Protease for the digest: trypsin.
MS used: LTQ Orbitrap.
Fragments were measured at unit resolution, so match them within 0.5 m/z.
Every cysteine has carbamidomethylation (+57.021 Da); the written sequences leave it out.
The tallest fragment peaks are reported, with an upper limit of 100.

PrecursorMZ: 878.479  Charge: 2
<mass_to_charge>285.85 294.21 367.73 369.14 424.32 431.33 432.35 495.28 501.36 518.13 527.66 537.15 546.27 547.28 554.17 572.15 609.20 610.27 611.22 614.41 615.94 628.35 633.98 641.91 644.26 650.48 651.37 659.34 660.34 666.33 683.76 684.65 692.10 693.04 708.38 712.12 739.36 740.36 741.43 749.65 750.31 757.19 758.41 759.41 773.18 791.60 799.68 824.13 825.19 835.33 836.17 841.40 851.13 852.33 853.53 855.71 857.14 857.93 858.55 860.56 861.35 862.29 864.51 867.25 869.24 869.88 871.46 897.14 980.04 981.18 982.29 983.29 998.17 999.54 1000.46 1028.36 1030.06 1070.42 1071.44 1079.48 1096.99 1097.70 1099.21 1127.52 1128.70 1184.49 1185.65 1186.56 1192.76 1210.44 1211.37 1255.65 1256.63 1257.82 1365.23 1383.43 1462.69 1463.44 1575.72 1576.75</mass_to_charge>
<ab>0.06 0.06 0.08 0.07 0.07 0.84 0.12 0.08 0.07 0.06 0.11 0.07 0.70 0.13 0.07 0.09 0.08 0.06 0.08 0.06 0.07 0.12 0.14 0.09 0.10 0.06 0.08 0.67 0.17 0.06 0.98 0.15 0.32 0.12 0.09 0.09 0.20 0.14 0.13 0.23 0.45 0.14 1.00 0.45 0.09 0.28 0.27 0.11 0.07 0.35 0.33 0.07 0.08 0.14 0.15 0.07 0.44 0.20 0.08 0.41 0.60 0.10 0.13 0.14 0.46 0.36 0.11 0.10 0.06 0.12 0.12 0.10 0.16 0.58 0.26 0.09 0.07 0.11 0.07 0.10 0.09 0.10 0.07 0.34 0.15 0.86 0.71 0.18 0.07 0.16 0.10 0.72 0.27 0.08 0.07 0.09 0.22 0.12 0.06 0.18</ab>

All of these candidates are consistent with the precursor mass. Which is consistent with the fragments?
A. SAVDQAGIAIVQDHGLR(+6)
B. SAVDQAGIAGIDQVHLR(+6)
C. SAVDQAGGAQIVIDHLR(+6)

Option C. The matched b and y ions number 14 for A, 17 for B and 25 for C.

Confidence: near certain
Marked peaks: 294.21 y2, 431.33 y3, 546.27 y4, 659.34 y5, 758.41 y6, 871.46 y7, 999.54 y8, 1127.52 y10, 1184.49 y11, 1255.65 y12, 628.35 y12(2+), 750.31 y14(2+), 799.68 y15(2+), 835.33 y16(2+), 501.36 b5, 572.15 b6, 757.19 b9, 1462.69 b15, 1575.72 b16, 554.17 b6-18, 611.22 b7-18, 739.36 b9-18, 867.25 b10-18, 1079.48 b12-18, 869.24 precursor-18(2+), 432.35 y3 iso1, 547.28 y4 iso1, 660.34 y5 iso1, 759.41 y6 iso1, 1000.46 y8 iso1, 1128.70 y10 iso1, 1185.65 y11 iso1, 1256.63 y12 iso1